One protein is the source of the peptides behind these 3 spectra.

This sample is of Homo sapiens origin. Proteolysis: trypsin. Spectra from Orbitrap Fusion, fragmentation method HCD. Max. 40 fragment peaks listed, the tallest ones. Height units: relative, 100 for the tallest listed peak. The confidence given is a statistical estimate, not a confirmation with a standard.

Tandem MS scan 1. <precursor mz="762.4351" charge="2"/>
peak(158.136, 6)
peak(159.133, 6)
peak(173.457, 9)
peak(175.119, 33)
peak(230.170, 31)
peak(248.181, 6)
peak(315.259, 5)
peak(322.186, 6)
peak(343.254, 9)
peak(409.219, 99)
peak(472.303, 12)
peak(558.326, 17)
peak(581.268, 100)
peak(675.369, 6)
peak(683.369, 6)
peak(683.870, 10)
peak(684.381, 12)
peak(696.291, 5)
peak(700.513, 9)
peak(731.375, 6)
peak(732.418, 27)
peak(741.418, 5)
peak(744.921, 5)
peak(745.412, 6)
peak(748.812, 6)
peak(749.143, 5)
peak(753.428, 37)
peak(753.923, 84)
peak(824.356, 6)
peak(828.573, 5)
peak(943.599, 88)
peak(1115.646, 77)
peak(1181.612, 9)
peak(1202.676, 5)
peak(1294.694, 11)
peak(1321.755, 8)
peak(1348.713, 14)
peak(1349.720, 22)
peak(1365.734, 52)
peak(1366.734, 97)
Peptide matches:
- (tmt)-LK(tmt)QDGDSFR (99%)
Assignments:
ion	m/z
y1	175.119
y2	322.186
y3	409.219
y5	581.268
y6	696.291
y7	824.356
y8	1181.612
b1	343.254
b2	700.513
b3	828.573
b4	943.599
b4++	472.303
b6	1115.646
b6++	558.326
b7	1202.676
a1	315.259
parent-H2O++	753.428
parent-NH3++	753.923
cleaved tag	230.170

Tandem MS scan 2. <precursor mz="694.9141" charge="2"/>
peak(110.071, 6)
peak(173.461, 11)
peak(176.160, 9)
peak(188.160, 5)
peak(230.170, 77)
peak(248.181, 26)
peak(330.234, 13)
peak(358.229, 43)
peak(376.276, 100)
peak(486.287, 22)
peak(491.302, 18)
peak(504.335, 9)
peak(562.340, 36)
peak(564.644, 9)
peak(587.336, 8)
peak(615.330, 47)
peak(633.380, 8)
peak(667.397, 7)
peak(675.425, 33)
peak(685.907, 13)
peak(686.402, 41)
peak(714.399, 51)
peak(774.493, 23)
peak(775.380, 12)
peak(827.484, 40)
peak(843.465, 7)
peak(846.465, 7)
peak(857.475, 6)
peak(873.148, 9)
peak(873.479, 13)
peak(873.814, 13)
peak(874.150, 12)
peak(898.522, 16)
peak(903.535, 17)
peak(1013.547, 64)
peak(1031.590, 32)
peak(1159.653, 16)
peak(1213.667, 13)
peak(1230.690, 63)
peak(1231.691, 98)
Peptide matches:
- (tmt)-QQEVIADK(tmt) (99%)
Assignments:
ion	m/z
y1	376.276
y2	491.302
y3	562.340
y4	675.425
y5	774.493
y6	903.535
y7	1031.590
b1	358.229
b2	486.287
b3	615.330
b4	714.399
b5	827.484
b6	898.522
b7	1013.547
a1	330.234
a3	587.336
parent-H2O++	685.907
parent-NH3++	686.402
cleaved tag	230.170

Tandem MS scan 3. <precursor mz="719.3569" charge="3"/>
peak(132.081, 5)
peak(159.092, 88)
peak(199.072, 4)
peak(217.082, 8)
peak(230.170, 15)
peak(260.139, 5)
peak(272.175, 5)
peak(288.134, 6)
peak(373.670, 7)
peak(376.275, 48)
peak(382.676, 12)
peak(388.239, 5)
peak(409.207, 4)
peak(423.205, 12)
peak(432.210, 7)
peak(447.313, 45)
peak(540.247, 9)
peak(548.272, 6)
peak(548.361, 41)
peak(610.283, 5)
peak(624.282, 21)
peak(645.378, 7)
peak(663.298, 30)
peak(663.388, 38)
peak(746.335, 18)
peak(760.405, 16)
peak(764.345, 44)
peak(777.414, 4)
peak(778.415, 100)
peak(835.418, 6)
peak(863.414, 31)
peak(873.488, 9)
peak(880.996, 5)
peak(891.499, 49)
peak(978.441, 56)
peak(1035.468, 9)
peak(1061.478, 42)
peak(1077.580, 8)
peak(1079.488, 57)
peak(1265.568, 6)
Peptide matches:
- (tmt)-SAC(cam)DTVDTWLDDTAK(tmt) (99%)
Assignments:
ion	m/z
y1	376.275
y2	447.313
y3	548.361
y4	663.388
y5	778.415
y6	891.499
y7	1077.580
b2	388.239
b3	548.272
b4	663.298
b5	764.345
b6	863.414
b7	978.441
b8	1079.488
b9	1265.568
y4-H2O	645.378
y5-H2O	760.405
y6-H2O	873.488
b5-H2O	746.335
b8-H2O	1061.478
a6	835.418
internal DT-H2O	199.072
internal DT	217.082
internal TW-CO	260.139
internal TW	288.134
imm W	159.092
cleaved tag	230.170

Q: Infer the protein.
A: Cytoplasmic dynein 1 heavy chain 1 (DYNC1H1, Q14204).